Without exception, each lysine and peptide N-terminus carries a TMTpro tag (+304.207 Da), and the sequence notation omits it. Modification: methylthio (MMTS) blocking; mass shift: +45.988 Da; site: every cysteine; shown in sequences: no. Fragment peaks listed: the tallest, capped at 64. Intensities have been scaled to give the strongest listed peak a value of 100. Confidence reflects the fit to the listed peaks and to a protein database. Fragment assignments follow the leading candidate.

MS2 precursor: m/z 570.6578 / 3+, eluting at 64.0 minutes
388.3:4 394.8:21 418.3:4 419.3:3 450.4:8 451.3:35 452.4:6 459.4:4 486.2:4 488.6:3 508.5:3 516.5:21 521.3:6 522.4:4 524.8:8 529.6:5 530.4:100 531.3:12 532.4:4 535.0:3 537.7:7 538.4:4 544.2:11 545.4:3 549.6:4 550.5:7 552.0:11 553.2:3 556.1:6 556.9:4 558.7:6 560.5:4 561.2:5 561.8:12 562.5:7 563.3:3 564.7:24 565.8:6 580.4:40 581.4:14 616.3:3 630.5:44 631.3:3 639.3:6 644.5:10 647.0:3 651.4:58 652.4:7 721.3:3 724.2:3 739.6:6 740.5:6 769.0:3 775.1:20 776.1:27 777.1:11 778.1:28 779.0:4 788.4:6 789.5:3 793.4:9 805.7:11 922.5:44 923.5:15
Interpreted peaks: 394.8 = y4++, 418.3 = b1, 451.3 = y1, 452.4 = y1 13C, 459.4 = y5++, 524.8 = y6-H2O++, 530.4 = b6++, 564.7 = parent-H2O+++, 580.4 = y2, 581.4 = y2 13C, 630.5 = b8++, 644.5 = b3, 651.4 = y3, 652.4 = y3 13C, 788.4 = y4, 789.5 = y4 13C, 793.4 = b4, 922.5 = b5, 923.5 = b5 13C
Proposed peptide: LLLCEHAEK (prob. 99%)
Elemental formula: C63[13C]14H130N14[15N]4O20S2
Mass error: +0.8 ppm
Matched intensity: 58%
Cleavages seen: 7 of 8
Protein: Nuclear pore complex protein Nup133 (NUP133, Q8WUM0)
Residues: 638-646
Species: Homo sapiens
Precursor neutral mass: 1708.952 Da
Stretches of unproven order: none

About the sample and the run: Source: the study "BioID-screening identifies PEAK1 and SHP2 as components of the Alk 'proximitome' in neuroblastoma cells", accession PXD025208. This one is from Homo sapiens. The study used BioID proximity labelling to identify proteins near the receptor tyrosine kinase ALK in neuroblastoma cells. Cells expressing inducible ALK-BirA* fusions were stimulated with ALKAL ligands with or without the ALK inhibitor lorlatinib. Biotinylated proteins were pulled down and quantified by TMT multiplexing. Sample details: strain: neuroblastoma cell line expressing inducible ALK-BirA*; material: cells; extract: streptavidin pull-down of biotinylated proteins. The proteins were cleaved with trypsin. MS/MS on Orbitrap Fusion Lumos, fragmentation by CID. MS2 resolution: low (0.5 m/z tolerance).